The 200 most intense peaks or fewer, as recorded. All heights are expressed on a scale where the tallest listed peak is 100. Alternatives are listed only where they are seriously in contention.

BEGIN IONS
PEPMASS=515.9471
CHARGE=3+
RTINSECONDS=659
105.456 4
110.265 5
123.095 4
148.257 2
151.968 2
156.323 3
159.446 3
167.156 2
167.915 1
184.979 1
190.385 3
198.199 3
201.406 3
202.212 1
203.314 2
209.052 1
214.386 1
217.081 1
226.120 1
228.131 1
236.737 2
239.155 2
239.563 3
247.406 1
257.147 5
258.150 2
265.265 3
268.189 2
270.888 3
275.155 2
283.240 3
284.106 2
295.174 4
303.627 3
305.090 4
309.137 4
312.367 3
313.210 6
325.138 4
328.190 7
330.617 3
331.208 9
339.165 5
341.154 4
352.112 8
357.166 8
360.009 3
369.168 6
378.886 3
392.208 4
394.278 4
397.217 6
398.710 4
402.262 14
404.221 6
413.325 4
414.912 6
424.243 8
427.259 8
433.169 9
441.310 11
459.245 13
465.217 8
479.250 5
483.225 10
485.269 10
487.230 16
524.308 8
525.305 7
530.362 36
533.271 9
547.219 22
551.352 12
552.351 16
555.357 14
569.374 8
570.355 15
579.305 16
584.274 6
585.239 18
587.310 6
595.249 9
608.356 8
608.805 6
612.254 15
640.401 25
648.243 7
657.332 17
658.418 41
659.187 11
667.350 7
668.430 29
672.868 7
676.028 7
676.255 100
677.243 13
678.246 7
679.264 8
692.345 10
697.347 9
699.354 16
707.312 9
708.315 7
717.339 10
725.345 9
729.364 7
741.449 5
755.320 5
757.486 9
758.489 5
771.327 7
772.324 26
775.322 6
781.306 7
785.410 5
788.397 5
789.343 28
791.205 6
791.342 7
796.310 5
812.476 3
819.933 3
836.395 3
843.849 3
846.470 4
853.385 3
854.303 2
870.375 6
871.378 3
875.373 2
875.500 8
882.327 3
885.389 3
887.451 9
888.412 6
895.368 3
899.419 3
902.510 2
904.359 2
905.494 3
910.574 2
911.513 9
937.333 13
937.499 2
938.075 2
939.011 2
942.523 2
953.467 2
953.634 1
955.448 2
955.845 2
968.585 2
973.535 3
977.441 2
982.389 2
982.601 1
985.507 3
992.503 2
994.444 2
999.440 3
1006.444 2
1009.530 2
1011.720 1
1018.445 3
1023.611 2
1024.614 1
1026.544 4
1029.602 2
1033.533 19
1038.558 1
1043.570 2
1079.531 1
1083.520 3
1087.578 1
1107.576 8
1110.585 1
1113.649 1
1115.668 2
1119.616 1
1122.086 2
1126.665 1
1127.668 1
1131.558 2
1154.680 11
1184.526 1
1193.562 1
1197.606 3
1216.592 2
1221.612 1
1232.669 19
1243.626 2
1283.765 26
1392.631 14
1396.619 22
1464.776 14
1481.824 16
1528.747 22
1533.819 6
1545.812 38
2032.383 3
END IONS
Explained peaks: y4 402.26 | b3 433.17 | internal-KNEL 485.27 | y5 530.36 | b4 547.22 | b5-64 612.25 | y6 658.42 | b5 676.26 | b6-64 725.35 | y7 757.49 | y7 iso1 758.49 | b6-18 771.33 | b6-17 772.32 | b6 789.34 | b7 888.41 | y9-17 982.60 | b8-17 999.44 | y10 1113.65 | b10-18 1197.61 | prec 1545.81
Peptide call: [Acetyl]-M[Oxidation]DKNELVQKAKLA
Match probability: 99%
Modifications: acetylation on the N-terminus and oxidation on M1 | Chemical formula: C66H116N18O22S | Calculated monoisotopic mass: 1544.8232 Da | Intensity explained: 27% | Neutral mass: 1544.819 Da

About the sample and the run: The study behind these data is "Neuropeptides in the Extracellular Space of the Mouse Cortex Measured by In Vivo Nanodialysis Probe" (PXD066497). This sample is of Mus musculus origin. Protease: none. Data acquired on timsTOF Pro.